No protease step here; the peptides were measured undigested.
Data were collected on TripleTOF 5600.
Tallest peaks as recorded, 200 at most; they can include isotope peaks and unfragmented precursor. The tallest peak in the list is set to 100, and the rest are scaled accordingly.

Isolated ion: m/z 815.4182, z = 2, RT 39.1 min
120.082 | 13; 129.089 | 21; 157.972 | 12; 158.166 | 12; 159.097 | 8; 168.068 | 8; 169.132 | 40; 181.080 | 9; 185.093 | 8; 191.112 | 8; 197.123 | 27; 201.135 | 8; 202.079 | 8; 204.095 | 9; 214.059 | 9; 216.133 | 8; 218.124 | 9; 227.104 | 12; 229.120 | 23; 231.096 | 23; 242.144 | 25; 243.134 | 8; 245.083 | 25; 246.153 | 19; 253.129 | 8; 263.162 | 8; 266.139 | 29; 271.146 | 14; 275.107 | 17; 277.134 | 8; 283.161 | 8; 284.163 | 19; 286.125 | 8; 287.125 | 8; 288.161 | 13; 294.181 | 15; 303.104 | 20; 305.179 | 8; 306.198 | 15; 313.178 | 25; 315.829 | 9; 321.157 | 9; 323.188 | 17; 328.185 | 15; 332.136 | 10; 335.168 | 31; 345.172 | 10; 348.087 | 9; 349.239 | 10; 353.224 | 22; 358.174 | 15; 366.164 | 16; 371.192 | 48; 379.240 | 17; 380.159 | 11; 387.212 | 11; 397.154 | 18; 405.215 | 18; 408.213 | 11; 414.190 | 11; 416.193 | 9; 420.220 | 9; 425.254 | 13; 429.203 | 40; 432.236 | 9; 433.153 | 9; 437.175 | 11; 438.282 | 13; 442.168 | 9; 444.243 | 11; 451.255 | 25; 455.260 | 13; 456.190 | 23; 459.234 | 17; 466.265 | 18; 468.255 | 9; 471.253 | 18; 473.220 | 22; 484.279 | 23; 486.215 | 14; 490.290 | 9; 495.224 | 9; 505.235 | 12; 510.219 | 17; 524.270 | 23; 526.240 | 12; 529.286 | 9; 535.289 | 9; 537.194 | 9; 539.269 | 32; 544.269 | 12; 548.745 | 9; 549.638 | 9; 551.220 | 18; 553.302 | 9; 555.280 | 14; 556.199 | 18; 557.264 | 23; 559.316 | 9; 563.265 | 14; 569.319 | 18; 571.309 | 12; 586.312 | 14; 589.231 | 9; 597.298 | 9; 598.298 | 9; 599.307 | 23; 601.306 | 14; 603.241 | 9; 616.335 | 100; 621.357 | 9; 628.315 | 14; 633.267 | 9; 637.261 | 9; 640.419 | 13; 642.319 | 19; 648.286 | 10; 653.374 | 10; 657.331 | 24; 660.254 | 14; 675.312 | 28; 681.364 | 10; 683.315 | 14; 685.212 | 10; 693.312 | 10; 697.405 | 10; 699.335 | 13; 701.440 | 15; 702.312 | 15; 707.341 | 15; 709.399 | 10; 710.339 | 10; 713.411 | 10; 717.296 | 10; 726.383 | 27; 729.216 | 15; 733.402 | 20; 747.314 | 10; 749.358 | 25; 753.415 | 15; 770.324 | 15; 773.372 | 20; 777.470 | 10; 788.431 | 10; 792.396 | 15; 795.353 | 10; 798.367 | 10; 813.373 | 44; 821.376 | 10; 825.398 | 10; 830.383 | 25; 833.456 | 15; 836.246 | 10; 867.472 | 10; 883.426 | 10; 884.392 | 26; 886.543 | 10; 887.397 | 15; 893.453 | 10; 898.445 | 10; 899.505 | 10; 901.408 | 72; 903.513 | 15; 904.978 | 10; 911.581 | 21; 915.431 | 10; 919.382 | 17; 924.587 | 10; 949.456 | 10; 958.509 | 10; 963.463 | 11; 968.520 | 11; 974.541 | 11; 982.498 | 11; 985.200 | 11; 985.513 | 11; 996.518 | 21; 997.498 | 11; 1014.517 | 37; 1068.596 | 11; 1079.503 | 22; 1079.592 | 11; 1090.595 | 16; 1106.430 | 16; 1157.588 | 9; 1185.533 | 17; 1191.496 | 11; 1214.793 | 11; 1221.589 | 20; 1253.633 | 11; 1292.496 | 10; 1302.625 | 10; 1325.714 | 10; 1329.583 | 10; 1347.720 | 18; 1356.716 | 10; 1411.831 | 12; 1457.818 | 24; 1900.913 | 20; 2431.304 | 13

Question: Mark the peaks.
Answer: y2 246.153, y4 420.220, y6 616.335, b2 245.083, b3 358.174, b4 486.215, b5 589.231, b6 717.296, b7 830.383, b8 901.408, b9 1014.517, y2-NH3 229.120, y6-NH3 599.307, b7-NH3 813.373, b8-H2O 883.426, b8-NH3 884.392, b9-H2O 996.518, b9-NH3 997.498, internal PVS 284.163, internal SSL 288.161, internal IQCQ 473.220, internal PVSSL 484.279

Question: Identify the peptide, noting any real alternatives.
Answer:
* DEIQCQLAIPVSSLN | 0.99

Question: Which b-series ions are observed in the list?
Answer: b2, b3, b4, b5, b6, b7, b8 and b9.

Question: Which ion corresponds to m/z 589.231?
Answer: m/z 589.231 is assigned as b5, that is, the first 5 residues (DEIQC), charge 1+.

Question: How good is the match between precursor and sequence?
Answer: Since the calculated m/z is 815.4113, the error works out to +8.5 ppm.